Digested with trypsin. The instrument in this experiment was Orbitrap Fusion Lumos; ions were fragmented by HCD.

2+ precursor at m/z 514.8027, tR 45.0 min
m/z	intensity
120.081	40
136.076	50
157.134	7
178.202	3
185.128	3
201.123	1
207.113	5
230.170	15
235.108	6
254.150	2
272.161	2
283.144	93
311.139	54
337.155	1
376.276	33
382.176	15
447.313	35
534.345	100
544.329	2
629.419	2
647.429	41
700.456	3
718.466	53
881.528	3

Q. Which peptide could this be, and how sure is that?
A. FYALSAK[+229.1629]
Confidence: 99%

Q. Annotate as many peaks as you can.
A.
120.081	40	Imm-F
136.076	50	Imm-Y
157.134	7	int(AL-CO)
178.202	3	?
185.128	3	int(AL)
201.123	1	int(LS)
207.113	5	int(YA-CO)
230.170	15	whole tag
235.108	6	int(YA)
254.150	2	int(ALS-H2O)
272.161	2	int(ALS)
283.144	93	a(2)
311.139	54	b(2)
337.155	1	?
376.276	33	y(1)
382.176	15	b(3)
447.313	35	y(2)
534.345	100	y(3)
544.329	2	?
629.419	2	y(4)-H2O
647.429	41	y(4)
700.456	3	y(5)-H2O
718.466	53	y(5)
881.528	3	y(6)

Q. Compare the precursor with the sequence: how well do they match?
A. The mass error is +0.3 ppm, as the calculated m/z is 514.8025.

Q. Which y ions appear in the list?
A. y1, y2, y3, y4, y5 and y6.

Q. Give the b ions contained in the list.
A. b2 and b3.

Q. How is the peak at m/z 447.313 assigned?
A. That peak, m/z 447.313, is y(2): the last 2 residues (AK), charge 1+.